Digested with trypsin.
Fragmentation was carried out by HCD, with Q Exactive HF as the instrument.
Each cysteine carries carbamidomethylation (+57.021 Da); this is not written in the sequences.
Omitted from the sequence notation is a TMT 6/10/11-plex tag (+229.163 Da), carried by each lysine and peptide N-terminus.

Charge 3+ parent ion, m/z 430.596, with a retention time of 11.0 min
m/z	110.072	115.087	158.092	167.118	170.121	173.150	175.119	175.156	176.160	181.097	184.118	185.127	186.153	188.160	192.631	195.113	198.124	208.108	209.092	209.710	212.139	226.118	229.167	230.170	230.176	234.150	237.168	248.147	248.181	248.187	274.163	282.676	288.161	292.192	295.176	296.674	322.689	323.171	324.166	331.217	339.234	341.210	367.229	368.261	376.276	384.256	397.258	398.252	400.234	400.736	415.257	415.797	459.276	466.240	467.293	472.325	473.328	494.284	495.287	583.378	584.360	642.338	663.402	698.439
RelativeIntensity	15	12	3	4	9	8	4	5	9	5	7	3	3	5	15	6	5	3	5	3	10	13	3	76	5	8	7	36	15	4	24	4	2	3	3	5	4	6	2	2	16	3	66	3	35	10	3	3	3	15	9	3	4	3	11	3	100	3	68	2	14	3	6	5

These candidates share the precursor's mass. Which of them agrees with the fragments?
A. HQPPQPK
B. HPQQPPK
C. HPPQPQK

HQPPQPK, candidate A.

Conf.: 95%
Fragment ions: 110.072 H immonium, 167.118 PP-CO internal, 184.118 b1++, 195.113 PP internal, 198.124 QP-CO internal, 226.118 QP internal, 230.170 tag ion, 237.168 y2++, 248.147 b2++, 288.161 b3-NH3++, 296.674 b3++, 323.171 QPP internal, 339.234 a1, 341.210 y4-NH3++, 367.229 b1, 376.276 y1, 398.252 y5++, 467.293 a2, 473.328 y2, 495.287 b2, 583.378 y3-H2O, 584.360 y3-NH3, 698.439 y4